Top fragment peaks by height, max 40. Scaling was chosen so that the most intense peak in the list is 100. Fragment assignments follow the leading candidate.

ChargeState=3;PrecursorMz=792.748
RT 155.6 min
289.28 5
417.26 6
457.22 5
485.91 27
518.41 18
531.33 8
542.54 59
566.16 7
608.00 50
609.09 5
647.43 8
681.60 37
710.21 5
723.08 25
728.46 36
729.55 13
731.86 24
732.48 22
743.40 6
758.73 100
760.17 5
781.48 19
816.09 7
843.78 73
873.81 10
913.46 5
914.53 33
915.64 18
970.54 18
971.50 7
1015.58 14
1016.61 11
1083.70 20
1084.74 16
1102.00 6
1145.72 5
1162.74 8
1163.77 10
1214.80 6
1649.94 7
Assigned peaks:
* 289.28 = y2
* 417.26 = y3
* 485.91 = b8++
* 518.41 = y4
* 531.33 = b3
* 542.54 = b9++
* 608.00 = b10++
* 647.43 = y11++
* 681.60 = b11++
* 723.08 = b12-H2O++
* 728.46 = y6
* 729.55 = y6 M+1
* 731.86 = b12++
* 743.40 = b5
* 758.73 = b13-H2O++
* 816.09 = b14-H2O++
* 873.81 = b15++
* 913.46 = b7
* 914.53 = y8
* 915.64 = y8 M+1
* 970.54 = b8
* 971.50 = b8 M+1
* 1015.58 = y9
* 1016.61 = y9 M+1
* 1083.70 = b9
* 1084.74 = b9 M+1
* 1162.74 = y10
* 1214.80 = b10
Top candidate: [TMT6plex]-MVAPDVAGIMFTADPLTQNR - 99%
Mods: a TMT 6/10/11-plex tag on the N-terminus
Chemical formula: C101[13C]4H171N26[15N]O31S2
Calculated mass: 2375.2180 Da
Share of listed intensity explained: 78%
Cleavages seen: 13 of 19
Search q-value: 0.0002
From protein: Phosphoenolpyruvate synthase (PAPYR_7372, A0ABQ8UFK7)
Residues: 182-201
Protein's organism: Paratrimastix pyriformis
Measured neutral mass: 2375.222 Da
Order not fixed by the main ion series: M1-A3, P4-D5, V6-A7, A13-D14, N19-R20

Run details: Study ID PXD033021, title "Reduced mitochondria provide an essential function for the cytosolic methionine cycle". The sample was taken from Paratrimastix pyriformis. Experimental condition: material: cells; tmt channels: differential centrifugation subcellular fractions (LOPIT). Protein digestion was performed with trypsin. The peptide ions were fragmented by CID; the mass spectrometer was Orbitrap Fusion. Fragment masses are of low resolution, good to about 0.5 m/z.